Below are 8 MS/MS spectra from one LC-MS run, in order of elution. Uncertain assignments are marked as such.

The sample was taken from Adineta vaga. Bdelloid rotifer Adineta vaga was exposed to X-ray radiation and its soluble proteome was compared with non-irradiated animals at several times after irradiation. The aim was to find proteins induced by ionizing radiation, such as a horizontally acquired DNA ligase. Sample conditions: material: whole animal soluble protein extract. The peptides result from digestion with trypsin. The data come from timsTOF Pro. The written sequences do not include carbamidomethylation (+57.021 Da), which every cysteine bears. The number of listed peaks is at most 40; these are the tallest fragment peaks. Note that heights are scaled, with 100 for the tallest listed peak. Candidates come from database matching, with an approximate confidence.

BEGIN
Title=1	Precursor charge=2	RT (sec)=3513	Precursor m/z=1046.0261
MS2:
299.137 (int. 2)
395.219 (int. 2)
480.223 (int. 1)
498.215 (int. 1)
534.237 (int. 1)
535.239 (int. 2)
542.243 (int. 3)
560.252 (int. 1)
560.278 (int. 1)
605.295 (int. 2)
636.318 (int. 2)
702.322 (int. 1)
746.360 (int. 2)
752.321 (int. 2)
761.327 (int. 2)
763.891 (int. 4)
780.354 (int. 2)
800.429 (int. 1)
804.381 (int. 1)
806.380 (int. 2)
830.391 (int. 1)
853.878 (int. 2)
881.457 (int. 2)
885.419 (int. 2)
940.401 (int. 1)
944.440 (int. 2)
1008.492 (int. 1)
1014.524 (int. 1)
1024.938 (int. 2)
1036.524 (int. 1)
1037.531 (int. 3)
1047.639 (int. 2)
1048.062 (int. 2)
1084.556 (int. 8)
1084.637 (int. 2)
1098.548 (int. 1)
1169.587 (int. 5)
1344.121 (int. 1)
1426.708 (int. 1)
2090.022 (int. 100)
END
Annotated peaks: {"y6": 746.360, "b7": 780.354, "y9": 1084.556, "y13": 1426.708}
Peptide call: LGMYTVDVGAPQLSM[Oxidation]HSIR
Probability: 0.60
Neutral mass: 2090.038 Da

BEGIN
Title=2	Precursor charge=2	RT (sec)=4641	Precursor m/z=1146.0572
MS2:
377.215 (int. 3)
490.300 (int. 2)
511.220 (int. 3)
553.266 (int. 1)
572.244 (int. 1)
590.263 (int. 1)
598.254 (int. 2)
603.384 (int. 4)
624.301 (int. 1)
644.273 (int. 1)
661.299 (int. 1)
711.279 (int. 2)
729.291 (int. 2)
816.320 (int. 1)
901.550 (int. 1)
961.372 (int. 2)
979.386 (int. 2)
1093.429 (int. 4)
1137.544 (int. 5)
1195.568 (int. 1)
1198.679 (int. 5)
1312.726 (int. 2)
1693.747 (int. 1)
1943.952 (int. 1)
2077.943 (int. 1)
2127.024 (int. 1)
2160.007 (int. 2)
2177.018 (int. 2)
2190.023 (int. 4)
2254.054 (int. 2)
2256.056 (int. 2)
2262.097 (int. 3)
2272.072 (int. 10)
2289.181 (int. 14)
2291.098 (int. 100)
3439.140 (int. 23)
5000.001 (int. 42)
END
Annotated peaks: {"y3": 377.215, "y4": 490.300, "b4": 511.220, "b5": 598.254, "y5": 603.384, "b6-H2O": 711.279, "b6": 729.291, "b7": 816.320, "y8": 901.550, "b8-H2O": 961.372, "b8": 979.386, "b9": 1093.429, "parent-NH3^2": 1137.544, "y11": 1198.679, "y12": 1312.726, "y17": 1943.952, "parent": 2291.098}
Peptide call: AP[Oxidation]YYSMSYNPAENAIILTTR
Probability: 0.80
Alternative assignments: APYYSM[Oxidation]SYNPAENAIILTTR (prob. 0.20)
The site of the modification is ambiguous.
Neutral mass: 2290.100 Da

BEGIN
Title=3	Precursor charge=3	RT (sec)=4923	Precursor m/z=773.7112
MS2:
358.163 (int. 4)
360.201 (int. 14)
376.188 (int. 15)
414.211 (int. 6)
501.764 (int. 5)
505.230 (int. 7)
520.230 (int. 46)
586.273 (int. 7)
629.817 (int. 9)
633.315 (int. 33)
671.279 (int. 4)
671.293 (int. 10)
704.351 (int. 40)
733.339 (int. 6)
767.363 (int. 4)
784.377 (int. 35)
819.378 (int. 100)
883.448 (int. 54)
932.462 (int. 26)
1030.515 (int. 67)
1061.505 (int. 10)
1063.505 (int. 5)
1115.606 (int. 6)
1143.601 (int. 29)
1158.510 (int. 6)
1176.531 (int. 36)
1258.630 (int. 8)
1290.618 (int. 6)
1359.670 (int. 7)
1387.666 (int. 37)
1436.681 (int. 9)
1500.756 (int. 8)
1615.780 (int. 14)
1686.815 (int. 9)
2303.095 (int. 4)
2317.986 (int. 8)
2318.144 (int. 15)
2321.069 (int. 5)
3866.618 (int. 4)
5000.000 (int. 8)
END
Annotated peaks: {"internal IDE": 358.163, "y3": 360.201, "internal FID": 376.188, "b3": 414.211, "internal FIDE": 505.230, "y4": 520.230, "b10^2": 629.817, "y5": 633.315, "b5": 671.293, "y6": 704.351, "b6": 784.377, "y7": 819.378, "b7": 883.448, "y8": 932.462, "b8": 1030.515, "y9": 1061.505, "a9": 1115.606, "b9": 1143.601, "y10": 1176.531, "b10": 1258.630, "a11": 1359.670, "b11": 1387.666, "y12": 1436.681, "b12": 1500.756, "b13": 1615.780, "b14": 1686.815}
Peptide call: ERQPCIVFIDEIDALCGQR
Probability: 0.98
Formula: C98H159N29O32S2
Mass error: -1.3 ppm
Neutral mass: 2318.112 Da

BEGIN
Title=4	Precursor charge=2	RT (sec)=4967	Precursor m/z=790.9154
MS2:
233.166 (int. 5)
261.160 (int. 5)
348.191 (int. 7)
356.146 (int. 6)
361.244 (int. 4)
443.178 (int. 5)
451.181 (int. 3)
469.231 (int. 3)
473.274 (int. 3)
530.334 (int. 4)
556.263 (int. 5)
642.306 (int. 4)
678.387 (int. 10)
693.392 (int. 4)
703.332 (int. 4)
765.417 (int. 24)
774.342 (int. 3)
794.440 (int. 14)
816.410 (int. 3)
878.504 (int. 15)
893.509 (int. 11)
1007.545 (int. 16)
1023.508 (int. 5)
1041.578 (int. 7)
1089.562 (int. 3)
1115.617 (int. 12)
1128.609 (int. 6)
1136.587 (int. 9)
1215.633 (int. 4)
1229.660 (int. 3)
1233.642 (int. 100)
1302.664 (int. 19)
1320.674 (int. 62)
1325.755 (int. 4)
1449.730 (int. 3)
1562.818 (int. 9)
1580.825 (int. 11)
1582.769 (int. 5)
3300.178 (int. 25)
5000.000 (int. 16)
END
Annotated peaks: {"a2": 233.166, "b2": 261.160, "b3": 348.191, "internal PEE": 356.146, "y3": 361.244, "internal SPEE": 443.178, "internal PEEI": 469.231, "internal PEEIS": 556.263, "y6": 678.387, "b6": 703.332, "y7": 765.417, "b7": 816.410, "y8": 878.504, "y9": 1007.545, "y10": 1136.587, "y11-H2O": 1215.633, "y11": 1233.642, "y12-H2O": 1302.664, "y12": 1320.674, "y13-H2O": 1449.730, "parent": 1580.825}
Peptide call: LFSPEEISSMVLTK
Probability: 0.99
Formula: C71H117N15O23S
Mass error: -0.3 ppm
Neutral mass: 1579.816 Da

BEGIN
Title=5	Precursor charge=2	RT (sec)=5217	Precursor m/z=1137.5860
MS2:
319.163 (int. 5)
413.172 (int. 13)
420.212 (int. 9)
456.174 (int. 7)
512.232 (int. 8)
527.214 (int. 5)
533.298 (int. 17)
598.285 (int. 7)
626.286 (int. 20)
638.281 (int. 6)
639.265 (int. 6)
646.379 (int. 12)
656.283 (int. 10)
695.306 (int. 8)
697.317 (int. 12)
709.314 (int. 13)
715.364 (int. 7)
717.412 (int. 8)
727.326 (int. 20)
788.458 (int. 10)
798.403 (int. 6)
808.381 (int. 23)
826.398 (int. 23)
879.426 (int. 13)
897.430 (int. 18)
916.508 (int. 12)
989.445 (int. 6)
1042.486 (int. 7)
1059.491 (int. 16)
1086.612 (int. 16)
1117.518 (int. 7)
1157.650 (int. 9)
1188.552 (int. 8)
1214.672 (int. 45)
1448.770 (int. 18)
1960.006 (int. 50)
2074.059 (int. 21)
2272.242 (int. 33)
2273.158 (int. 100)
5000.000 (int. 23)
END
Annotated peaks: {"y3": 319.163, "y4": 420.212, "internal NPDE": 456.174, "internal PDEAV": 512.232, "y5": 533.298, "b6-H2O": 638.281, "b6-NH3": 639.265, "y6": 646.379, "b6": 656.283, "b7-H2O": 709.314, "y7": 717.412, "b7": 727.326, "y8": 788.458, "a8": 798.403, "b8-H2O": 808.381, "b8": 826.398, "b9-H2O": 879.426, "b9": 897.430, "y9": 916.508, "b10-H2O": 1042.486, "y11": 1086.612, "b11": 1117.518, "y12": 1157.650, "b12": 1188.552, "y13": 1214.672, "y15": 1448.770, "y20": 1960.006, "y21": 2074.059}
Peptide call: SINPDEAVAYGAAVQAAILTGDK
Probability: 0.99
Formula: C99H160N26O35
Mass error: +1.5 ppm
Neutral mass: 2273.157 Da

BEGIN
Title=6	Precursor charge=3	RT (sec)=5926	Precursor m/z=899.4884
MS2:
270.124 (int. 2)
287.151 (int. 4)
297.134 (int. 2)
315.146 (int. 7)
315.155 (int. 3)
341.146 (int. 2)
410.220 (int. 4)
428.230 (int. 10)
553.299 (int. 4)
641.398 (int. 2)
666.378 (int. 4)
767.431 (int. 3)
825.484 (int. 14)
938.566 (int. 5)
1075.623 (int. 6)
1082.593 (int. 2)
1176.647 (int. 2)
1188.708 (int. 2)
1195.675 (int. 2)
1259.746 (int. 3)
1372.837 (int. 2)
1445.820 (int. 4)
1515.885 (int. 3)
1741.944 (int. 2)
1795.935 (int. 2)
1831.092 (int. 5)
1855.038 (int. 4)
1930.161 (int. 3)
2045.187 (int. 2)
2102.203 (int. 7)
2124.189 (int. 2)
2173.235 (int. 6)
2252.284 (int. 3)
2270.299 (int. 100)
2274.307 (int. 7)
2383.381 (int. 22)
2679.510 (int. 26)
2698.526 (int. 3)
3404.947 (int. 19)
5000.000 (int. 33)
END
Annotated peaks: {"internal PAGD": 341.146, "internal PAGDVL": 553.299, "y6": 641.398, "y8": 825.484, "y9": 938.566, "y10": 1075.623, "y11": 1188.708, "y12": 1259.746, "y13": 1372.837, "y17": 1831.092, "y18": 1930.161, "y19": 2045.187, "y20": 2102.203, "y21": 2173.235, "y22-H2O": 2252.284, "y22": 2270.299, "y23": 2383.381}
Peptide call: [Gln->pyro-Glu]-QW[Oxidation]LPAGDVLLTMIAIHLPSPVVAQK
Probability: 0.90
Formula: C126H202N30O33S
Mass error: -12.5 ppm
Neutral mass: 2695.443 Da

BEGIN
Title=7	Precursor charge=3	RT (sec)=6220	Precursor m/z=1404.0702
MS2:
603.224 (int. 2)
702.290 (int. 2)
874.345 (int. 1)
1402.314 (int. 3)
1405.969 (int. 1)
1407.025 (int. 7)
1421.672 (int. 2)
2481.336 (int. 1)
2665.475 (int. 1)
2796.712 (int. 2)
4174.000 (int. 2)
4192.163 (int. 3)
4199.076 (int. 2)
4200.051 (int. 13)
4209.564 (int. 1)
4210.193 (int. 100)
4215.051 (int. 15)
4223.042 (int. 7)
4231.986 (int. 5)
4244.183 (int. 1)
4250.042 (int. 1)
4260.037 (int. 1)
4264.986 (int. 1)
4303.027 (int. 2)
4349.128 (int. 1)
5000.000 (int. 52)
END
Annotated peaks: {"b5": 603.224, "b6": 702.290, "b8": 874.345, "y22": 2481.336, "y24": 2665.475, "parent": 4210.193}
Peptide call: TQDEEVGDGTTSVIILAGEILAQSEQYLRQGLHATVVIR
Probability: 0.60
Neutral mass: 4209.189 Da

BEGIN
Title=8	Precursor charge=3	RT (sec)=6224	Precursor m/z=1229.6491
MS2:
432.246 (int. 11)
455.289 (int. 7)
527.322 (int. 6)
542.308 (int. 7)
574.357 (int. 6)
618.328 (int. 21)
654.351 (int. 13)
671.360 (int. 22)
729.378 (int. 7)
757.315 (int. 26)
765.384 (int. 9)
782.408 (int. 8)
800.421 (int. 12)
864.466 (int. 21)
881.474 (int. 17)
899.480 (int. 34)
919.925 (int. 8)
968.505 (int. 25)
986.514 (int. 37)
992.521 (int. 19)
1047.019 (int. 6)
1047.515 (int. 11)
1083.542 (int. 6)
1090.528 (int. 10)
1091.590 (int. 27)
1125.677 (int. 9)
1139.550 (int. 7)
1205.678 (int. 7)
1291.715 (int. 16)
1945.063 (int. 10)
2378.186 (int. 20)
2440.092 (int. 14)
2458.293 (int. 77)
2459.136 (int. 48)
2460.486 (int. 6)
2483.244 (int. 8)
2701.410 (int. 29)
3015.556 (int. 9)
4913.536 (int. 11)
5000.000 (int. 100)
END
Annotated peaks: {"y4": 432.246, "y5": 618.328, "b7-H2O": 654.351, "b8": 729.378, "y6": 765.384, "b9-H2O": 782.408, "b9": 800.421, "y7": 864.466, "b10-H2O": 881.474, "b10": 899.480, "b11-H2O": 968.505, "b11": 986.514, "y8": 992.521, "y9": 1091.590, "y11": 1291.715, "y18": 1945.063, "b26-H2O": 2378.186, "b27": 2483.244, "y26": 2701.410, "y30": 3015.556}
Peptide call: EGSVSIVGAVSPPGGDFADPVTAATLSIVQVFWGLDK
Probability: 0.90
Formula: C168H260N40O53
Mass error: +10.2 ppm
Neutral mass: 3685.925 Da